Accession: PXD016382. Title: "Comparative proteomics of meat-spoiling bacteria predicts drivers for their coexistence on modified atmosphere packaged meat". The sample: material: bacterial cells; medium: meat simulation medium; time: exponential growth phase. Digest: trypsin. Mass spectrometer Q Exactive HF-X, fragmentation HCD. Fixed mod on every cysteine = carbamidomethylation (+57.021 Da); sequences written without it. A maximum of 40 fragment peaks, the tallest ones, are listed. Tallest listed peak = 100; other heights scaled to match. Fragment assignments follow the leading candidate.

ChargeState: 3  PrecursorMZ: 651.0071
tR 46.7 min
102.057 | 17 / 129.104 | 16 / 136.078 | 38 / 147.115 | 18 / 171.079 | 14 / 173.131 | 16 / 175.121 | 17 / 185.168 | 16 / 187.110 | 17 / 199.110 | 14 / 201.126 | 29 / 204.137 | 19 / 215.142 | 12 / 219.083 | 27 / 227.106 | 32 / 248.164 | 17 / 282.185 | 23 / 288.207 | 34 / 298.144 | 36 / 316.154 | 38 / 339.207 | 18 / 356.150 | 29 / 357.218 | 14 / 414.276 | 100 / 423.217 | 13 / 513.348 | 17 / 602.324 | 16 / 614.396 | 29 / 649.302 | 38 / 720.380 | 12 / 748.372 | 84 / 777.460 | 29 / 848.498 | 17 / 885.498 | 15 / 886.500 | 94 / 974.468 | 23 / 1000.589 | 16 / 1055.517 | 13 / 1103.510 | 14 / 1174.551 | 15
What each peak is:
147.115	y1
204.137	y2
414.276	y4
513.348	y5
614.396	y6
777.460	y7
848.498	y8
602.324	y11²⁺
649.302	b5
748.372	b6
423.217	b7²⁺
974.468	b8
1103.510	b9
1174.551	b10
129.104	y1-H2O
187.110	y2-NH3
720.380	a6
173.131	int TV-CO
199.110	int PE-CO
201.126	int TV
227.106	int PE
356.150	int PEE
102.057	imm E
136.078	imm Y
Suggested sequence: SFREEVPEEAYTVPLGK [99%]
Error: +13.3 ppm
Explained intensity: 62%
Neutral mass: 1949.999 Da
Stretches of unproven order: S1-E5, P14-L15